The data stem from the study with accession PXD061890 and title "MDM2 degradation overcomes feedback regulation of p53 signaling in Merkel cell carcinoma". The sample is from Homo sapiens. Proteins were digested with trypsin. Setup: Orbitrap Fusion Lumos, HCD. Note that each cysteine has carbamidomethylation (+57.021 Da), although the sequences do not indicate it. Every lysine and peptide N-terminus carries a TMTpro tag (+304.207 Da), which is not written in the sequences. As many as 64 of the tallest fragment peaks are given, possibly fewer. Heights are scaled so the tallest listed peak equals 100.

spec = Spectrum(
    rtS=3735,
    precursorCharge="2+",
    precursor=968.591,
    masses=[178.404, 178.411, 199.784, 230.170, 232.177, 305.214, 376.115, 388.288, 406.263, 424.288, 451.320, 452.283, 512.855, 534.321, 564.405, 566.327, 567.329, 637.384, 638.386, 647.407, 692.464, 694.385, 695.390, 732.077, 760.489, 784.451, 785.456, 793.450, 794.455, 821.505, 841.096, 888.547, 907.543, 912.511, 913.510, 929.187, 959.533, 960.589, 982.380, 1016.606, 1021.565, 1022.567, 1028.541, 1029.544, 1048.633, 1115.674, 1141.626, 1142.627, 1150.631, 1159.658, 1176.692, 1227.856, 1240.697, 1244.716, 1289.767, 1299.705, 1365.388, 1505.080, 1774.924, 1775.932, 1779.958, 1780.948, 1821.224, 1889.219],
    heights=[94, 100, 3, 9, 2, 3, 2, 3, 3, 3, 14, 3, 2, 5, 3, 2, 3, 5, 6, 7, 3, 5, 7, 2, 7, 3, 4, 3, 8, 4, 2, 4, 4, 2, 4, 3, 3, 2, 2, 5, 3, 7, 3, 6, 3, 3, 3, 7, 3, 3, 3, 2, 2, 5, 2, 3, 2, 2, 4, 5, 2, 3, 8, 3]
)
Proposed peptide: TQLIQQVEQLK, almost certain
Mods: only the fixed ones
Backbone bonds with an ion: 10 of 10
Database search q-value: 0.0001
From protein: Transcription factor MafB (MAFB, Q9Y5Q3)
Location: 271-281
Species: Homo sapiens
Annotated peaks:
y1 451.320
y2 564.405
y3 692.464
y4 821.505
y6 1048.633
y7 1176.692
y8 1289.767
b1 406.263
b2 534.321
b3 647.407
b4 760.489
b5 888.547
b6 1016.606
b7 1115.674
b8 1244.716
y7-NH3 1159.658
cleaved tag 305.214